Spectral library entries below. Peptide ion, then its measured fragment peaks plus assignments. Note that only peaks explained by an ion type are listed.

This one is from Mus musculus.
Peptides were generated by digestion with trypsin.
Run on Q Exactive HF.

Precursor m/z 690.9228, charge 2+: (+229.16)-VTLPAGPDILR
158.093	44	y1-NH3
175.119	210	y1
230.170	999	cleaved tag
270.108	72	int GPD
271.176	26	y2-NH3
288.203	43	y2
301.244	128	a1
329.239	137	b1
401.287	153	y3
412.276	24	b2-H2O
430.286	252	b2
438.198	72	int PAGPD
515.376	44	a3
525.361	24	b3-H2O
543.371	131	b3
740.487	46	a6
768.481	26	b6
838.477	121	y8
980.562	50	b8
1052.610	75	y10
Match confidence: 99%

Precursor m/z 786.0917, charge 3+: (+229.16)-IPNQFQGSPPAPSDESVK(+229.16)
120.081	527	Imm-F
141.102	148	int PA-CO
157.097	115	int SP-CO
167.082	52	int SP-H2O
167.118	89	int PP-CO
169.097	119	int PA
185.092	105	int SP
195.113	333	int PP
212.103	190	int PN
230.170	999	cleaved tag
266.150	333	int PPA
276.134	101	int QF
282.108	57	int PSD-H2O
300.119	170	int PSD
315.259	389	a1
340.162	261	int PNQ
343.254	996	b1
376.276	722	y1
429.162	111	int PSDE
475.344	224	y2
487.230	75	int PNQF
495.769	219	y7++
516.194	51	int PSDES
554.350	237	b3
562.376	399	y3
565.262	81	int PPAPSD
628.341	314	y10++
654.414	151	a4
673.408	80	y4-H2O
682.409	523	b4
691.419	319	y4
801.482	92	a5
806.446	185	y5
829.477	189	b5
893.478	210	y6
957.536	88	b6
990.531	494	y7
1014.557	106	b7
1061.568	122	y8
1073.594	126	a8
1083.578	85	b8-H2O
1101.592	113	b8
1158.620	130	y9
1255.674	62	y10
Match confidence: 99%

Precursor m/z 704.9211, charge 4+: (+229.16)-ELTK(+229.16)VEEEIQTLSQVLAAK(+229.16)
213.160	54	int VL
230.170	407	cleaved tag
376.276	319	y1
447.313	370	y2
518.350	250	y3
579.860	163	b6++
631.435	331	y4
644.382	155	b7++
708.903	999	b8++
765.446	388	b9++
829.472	284	b10++
870.993	164	b11-H2O++
879.997	55	b11++
Match confidence: 99%

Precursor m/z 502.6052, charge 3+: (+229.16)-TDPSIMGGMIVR
158.093	77	y1-NH3
175.119	294	y1
185.165	49	int IV-CO
189.069	56	int MG
213.160	42	int IV
230.170	468	cleaved tag
246.091	291	int MGG
257.161	89	y2-NH3
274.188	58	y2
303.223	42	a1
331.218	143	b1
359.175	53	int IMGG
370.245	34	y3-NH3
377.131	52	int MGGM
387.271	59	y3
428.235	44	b2-H2O
446.245	999	b2
543.298	93	b3
575.334	122	y5
602.335	235	a4
612.319	432	b4-H2O
630.330	489	b4
632.355	590	y6
715.419	179	a5
743.414	98	b5
763.396	326	y7
876.480	33	y8
Match confidence: 99%

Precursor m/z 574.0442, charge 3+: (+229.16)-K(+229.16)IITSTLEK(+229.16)
230.170	999	cleaved tag
294.217	116	b1++
350.759	126	b2++
376.276	411	y1
407.301	50	b3++
487.307	29	y2-H2O
505.318	91	y2
542.859	48	b6-H2O++
551.865	50	b6++
587.429	77	b1
618.404	74	y3
806.482	50	y5
907.530	46	y6
Match confidence: 99%